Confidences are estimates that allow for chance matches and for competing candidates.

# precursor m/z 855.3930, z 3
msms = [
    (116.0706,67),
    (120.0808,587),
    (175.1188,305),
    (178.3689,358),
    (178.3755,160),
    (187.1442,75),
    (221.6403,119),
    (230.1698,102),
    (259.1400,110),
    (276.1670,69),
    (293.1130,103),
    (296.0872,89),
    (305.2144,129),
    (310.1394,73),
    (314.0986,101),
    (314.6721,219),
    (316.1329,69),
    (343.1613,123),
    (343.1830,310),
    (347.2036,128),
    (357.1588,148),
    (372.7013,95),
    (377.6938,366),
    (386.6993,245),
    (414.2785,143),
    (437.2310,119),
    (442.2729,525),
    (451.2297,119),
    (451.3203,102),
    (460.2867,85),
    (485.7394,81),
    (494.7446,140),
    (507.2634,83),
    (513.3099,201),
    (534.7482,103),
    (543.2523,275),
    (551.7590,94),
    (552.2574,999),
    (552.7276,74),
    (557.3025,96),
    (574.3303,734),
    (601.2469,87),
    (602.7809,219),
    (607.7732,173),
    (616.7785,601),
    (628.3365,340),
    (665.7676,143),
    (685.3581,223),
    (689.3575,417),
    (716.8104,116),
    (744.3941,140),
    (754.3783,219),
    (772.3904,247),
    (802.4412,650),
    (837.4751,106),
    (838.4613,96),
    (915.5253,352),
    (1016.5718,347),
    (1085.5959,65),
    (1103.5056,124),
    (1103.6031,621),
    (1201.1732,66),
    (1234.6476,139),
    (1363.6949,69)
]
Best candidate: (+304.21)-HADGSFS(+79.97)DEMSTILDNLATR [0.80]; else (+304.21)-HADGS(+79.97)FSDEMSTILDNLATR [0.20]
The doubt is over which residue is modified.
Protein: Pro-glucagon (Gcg, P55095) | Position in protein: 146-165 | Organism: Mus musculus
Fragment ions (best match): imm. F = 120.08, y(1) = 175.12, b(1)²⁺ = 221.64, y(2)-NH3 = 259.14, y(2) = 276.17, whole tag = 305.21, b(3)²⁺ = 314.67, LDN internal = 343.16, b(4)²⁺ = 343.18, y(3) = 347.20, b(5)-H2O²⁺ = 377.69, b(5)²⁺ = 386.70, a(1) = 414.28, b(1) = 442.27, b(6)-H2O²⁺ = 451.23, y(4) = 460.29, b(7)-H3PO4²⁺ = 494.74, b(2) = 513.31, b(8)-H3PO4²⁺ = 552.26, y(5)-NH3 = 557.30, y(5) = 574.33, b(8)²⁺ = 601.25, b(9)-H3PO4²⁺ = 616.78, b(3) = 628.34, b(9)²⁺ = 665.77, b(4) = 685.36, y(6) = 689.36, a(5) = 744.39, b(5)-H2O = 754.38, b(5) = 772.39, y(7) = 802.44, y(8) = 915.53, y(9) = 1016.57, y(10)-H2O = 1085.60, b(8)-H3PO4 = 1103.51, y(10) = 1103.60, y(11) = 1234.65, y(12) = 1363.69

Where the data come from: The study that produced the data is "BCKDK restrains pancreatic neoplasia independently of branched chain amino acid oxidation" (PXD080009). Species sampled: Mus musculus. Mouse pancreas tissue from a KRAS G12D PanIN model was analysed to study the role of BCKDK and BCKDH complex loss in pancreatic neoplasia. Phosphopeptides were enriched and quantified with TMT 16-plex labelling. Conditions of this sample: material: pancreas tissue; extract: phosphopeptide enrichment (Fe-NTA). Protease for the digest: trypsin. The peptide ions were fragmented by HCD; the mass spectrometer was Orbitrap Fusion Lumos.